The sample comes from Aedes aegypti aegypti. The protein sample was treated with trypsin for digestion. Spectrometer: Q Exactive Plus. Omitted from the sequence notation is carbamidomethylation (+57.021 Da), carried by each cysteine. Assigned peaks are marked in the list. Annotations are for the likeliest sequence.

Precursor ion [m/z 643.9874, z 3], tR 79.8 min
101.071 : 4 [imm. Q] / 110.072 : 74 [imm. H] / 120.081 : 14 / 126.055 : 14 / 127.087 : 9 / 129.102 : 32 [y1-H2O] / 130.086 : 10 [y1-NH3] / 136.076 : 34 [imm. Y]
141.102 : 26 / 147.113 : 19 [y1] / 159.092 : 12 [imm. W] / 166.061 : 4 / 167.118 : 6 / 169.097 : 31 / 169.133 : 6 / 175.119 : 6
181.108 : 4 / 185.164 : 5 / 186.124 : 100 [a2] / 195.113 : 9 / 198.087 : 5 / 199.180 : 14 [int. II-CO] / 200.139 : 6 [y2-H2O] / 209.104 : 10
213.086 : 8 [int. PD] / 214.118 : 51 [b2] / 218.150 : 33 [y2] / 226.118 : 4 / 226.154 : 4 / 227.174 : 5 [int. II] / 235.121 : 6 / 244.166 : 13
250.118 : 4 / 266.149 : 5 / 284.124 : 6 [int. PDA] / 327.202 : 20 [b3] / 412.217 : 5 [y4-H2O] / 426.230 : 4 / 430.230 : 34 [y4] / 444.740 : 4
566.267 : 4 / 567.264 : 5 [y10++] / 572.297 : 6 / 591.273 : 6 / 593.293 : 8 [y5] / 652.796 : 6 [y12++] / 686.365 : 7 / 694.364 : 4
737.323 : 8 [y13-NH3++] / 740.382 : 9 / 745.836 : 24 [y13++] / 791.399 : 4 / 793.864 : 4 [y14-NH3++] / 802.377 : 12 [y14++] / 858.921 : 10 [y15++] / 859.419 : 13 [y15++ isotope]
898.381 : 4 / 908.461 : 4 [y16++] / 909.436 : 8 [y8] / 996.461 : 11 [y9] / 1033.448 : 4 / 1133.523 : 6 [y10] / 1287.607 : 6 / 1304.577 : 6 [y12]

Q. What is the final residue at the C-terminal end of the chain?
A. Lysine, written K.

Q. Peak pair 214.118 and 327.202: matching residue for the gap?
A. Measured gap 113.084 versus residue mass 113.084: a match to leucine or isoleucine (L/I).

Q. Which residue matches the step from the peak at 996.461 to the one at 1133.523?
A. The peaks are 137.062 apart, matching histidine (H) with residue mass 137.059.

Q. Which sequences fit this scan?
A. NVIIWGNHSSTQYPDAK
Confidence: almost certain